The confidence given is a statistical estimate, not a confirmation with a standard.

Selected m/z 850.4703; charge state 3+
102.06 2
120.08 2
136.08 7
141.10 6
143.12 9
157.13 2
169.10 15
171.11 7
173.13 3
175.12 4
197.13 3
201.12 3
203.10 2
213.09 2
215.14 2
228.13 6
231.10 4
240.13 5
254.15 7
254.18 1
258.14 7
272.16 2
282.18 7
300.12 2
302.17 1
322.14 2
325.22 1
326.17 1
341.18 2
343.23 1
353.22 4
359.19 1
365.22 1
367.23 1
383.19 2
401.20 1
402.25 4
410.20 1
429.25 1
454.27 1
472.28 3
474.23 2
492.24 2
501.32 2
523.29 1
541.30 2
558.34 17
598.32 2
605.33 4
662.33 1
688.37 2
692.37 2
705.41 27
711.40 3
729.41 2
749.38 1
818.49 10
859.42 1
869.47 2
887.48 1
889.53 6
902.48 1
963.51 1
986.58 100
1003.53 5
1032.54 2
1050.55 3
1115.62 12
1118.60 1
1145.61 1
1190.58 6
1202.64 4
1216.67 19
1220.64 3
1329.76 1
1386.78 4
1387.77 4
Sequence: GLSLTSGISAYLGITEPAIFGVNLR
Posterior probability: 99%
Other contenders: -
Calculated mass: 2548.3901 Da | Intensity explained: 87% | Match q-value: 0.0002 | Protein match: PTS system trehalose-specific EIIBC component (treP, P39794) | Residues: 374-398 | Observed mass: 2548.389 Da | Order taken from the database: G1-L2, L4-T5, S6-I8, S9-A10, N23-L24
Explained peaks: 102.06 -> Imm-E; 120.08 -> Imm-F; 136.08 -> Imm-Y; 141.10 -> int PA-28; 143.12 -> a2; 169.10 -> int PA; 171.11 -> b2; 173.13 -> int LS-28; 175.12 -> y1; 197.13 -> int LT-18; 201.12 -> int LS; 203.10 -> int TE-28; 213.09 -> int TE-18; 215.14 -> int LT; 228.13 -> int NL; 231.10 -> int TE; 240.13 -> b3-18; 254.15 -> int ISA-18; 258.14 -> b3; 272.16 -> int ISA; 282.18 -> int PAI; 302.17 -> int SLT; 322.14 -> int SAY; 353.22 -> b4-18; 359.19 -> int LTSG; 402.25 -> y3; 429.25 -> int PAIF; 454.27 -> b5-18; 472.28 -> b5; 501.32 -> y4; 541.30 -> b6-18; 558.34 -> y5; 598.32 -> b7-18; 705.41 -> y6; 711.40 -> b8-18; 729.41 -> b8; 818.49 -> y7; 869.47 -> b10-18; 887.48 -> b10; 889.53 -> y8; 902.48 -> y17-17^2; 986.58 -> y9; 1032.54 -> b11-18; 1050.55 -> b11; 1115.62 -> y10; 1202.64 -> b13-18; 1216.67 -> y11; 1220.64 -> b13; 1329.76 -> y12; 1386.78 -> y13

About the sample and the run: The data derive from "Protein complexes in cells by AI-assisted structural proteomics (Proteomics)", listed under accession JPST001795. Organism: Bacillus subtilis subsp. subtilis str. 168. Recorded for this sample: strain: 168. Enzyme used for proteolysis: trypsin. Spectra from Q Exactive.